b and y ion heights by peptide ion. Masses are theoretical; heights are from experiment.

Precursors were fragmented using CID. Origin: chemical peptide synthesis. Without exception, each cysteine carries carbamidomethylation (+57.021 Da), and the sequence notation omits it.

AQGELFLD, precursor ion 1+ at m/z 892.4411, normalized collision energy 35
386.167 (4) b4
394.197 (1) y3
499.251 (12) b5
507.281 (5) y4
636.324 (2) y5
646.320 (50) b6
693.345 (12) y6
759.404 (100) b7
821.404 (1) y7

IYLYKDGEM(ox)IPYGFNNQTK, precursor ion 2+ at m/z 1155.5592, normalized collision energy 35
390.239 (2) b3
490.262 (1) y4
553.302 (2) b4
604.305 (4) y5
681.397 (2) b5
751.373 (3) y6
796.424 (11) b6
808.395 (10) y7
853.445 (8) b7
879.412 (8) y15^2+
960.943 (9) y16^2+
967.953 (2) b16^2+
971.458 (3) y8
982.488 (8) b8
1017.485 (12) y17^2+
1068.511 (100) y9
1099.017 (3) y18^2+
1129.523 (6) b9
1181.595 (9) y10
1242.608 (34) b10
1328.630 (8) y11
1339.660 (1) b11
1457.673 (2) y12
1502.724 (6) b12
1514.694 (17) y13
1559.745 (1) b13
1629.721 (12) y14
1706.813 (3) b14
1757.816 (4) y15
1820.856 (1) b15
1920.880 (1) y16

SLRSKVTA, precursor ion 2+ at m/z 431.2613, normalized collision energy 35
191.103 (54) y2
201.123 (14) b2
290.171 (4) y3
331.203 (2) y6^2+
336.214 (29) b6^2+
357.224 (9) b3
386.737 (100) b7^2+
387.745 (1) y7^2+
418.266 (2) y4
444.257 (2) b4
505.298 (5) y5
572.352 (44) b5
661.399 (5) y6
671.420 (82) b6

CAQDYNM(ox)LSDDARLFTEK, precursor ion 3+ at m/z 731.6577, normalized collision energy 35
232.075 (7) b2
360.134 (13) b3
377.203 (2) y3
432.751 (12) y7^2+
475.161 (6) b4
490.264 (9) y8^2+
524.271 (2) y4
547.777 (2) y9^2+
591.293 (14) y10^2+
637.356 (3) y5
638.224 (7) b5
647.836 (10) y11^2+
721.353 (7) y12^2+
752.267 (2) b6
778.375 (48) y13^2+
793.457 (1) y6
835.351 (2) b14^2+
859.906 (50) y14^2+
864.494 (3) y7
899.302 (4) b7
908.885 (5) b15^2+
917.420 (93) y15^2+
959.409 (8) b16^2+
979.521 (2) y8
981.449 (100) y16^2+
1016.968 (11) y17^2+
1023.930 (4) b17^2+
1099.418 (1) b9
1181.580 (2) y10
1329.472 (2) b11

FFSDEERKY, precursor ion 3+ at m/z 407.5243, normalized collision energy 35
233.642 (1) y3^2+
295.144 (9) b2
298.164 (4) y4^2+
362.685 (6) y5^2+
463.714 (100) y7^2+
497.203 (1) b4
537.249 (42) y8^2+

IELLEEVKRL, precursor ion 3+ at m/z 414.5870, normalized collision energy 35
243.134 (20) b2
258.187 (4) y4^2+
356.218 (2) b3
387.229 (3) y6^2+
443.771 (12) y7^2+
500.314 (100) y8^2+
555.830 (4) b9^2+
564.835 (35) y9^2+

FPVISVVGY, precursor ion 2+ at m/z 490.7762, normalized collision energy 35
182.081 (30) y1
239.103 (56) y2
245.128 (2) b2
338.171 (19) y3
344.197 (5) b3
437.239 (5) y4
457.281 (10) b4
524.271 (8) y5
544.313 (7) b5
637.356 (4) y6
643.381 (26) b6
742.450 (100) b7
799.471 (46) b8

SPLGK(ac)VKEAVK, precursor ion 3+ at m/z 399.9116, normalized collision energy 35
147.113 (2) y1
185.092 (9) b2
298.176 (5) b3
422.269 (2) y7^2+
446.261 (1) y4
450.779 (46) y8^2+
476.777 (2) b9^2+
507.321 (100) y9^2+
526.311 (1) b10^2+
555.848 (10) y10^2+
624.372 (1) b6

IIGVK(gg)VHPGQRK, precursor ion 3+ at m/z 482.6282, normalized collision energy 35
227.175 (16) b2
284.197 (2) b3
293.177 (3) y5^2+
383.265 (1) b4
411.241 (4) y7^2+
431.272 (2) y3
532.310 (15) y8^2+
581.844 (6) y9^2+
585.347 (3) y5
610.355 (100) y10^2+
625.403 (1) b5
666.897 (23) y11^2+

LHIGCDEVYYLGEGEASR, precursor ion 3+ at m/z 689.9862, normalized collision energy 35
251.150 (2) b2
260.130 (5) y5^2+
262.151 (12) y2
324.651 (2) y6^2+
333.188 (14) y3
348.660 (3) b6^2+
364.234 (2) b3
409.704 (10) y8^2+
413.182 (5) b7^2+
462.231 (21) y4
462.716 (5) b8^2+
491.235 (14) y9^2+
519.252 (50) y5
544.247 (17) b9^2+
572.767 (24) y10^2+
581.286 (7) b5
625.779 (90) b10^2+
648.295 (40) y6
682.321 (29) b11^2+
696.313 (3) b6
705.316 (100) y7
710.832 (10) b12^2+
775.353 (55) b13^2+
803.864 (19) b14^2+
818.400 (22) y8
824.351 (9) y14^2+
825.356 (10) b7
852.862 (17) y15^2+
868.385 (28) b15^2+
903.904 (21) b16^2+
909.404 (5) y16^2+
924.424 (17) b8
947.420 (21) b17^2+
977.934 (2) y17^2+
981.464 (17) y9
1087.488 (10) b9
1144.527 (7) y10
1250.551 (12) b10

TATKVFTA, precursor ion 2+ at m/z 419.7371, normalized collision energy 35
173.092 (34) b2
191.103 (7) y2
201.621 (1) b4^2+
274.140 (2) b3
283.171 (4) y5^2+
324.689 (4) b6^2+
333.695 (2) y6^2+
338.171 (5) y3
369.213 (3) y7^2+
375.213 (21) b7^2+
402.235 (34) b4
437.239 (1) y4
501.303 (4) b5
565.334 (7) y5
648.372 (12) b6
666.382 (100) y6
737.419 (3) y7
749.419 (11) b7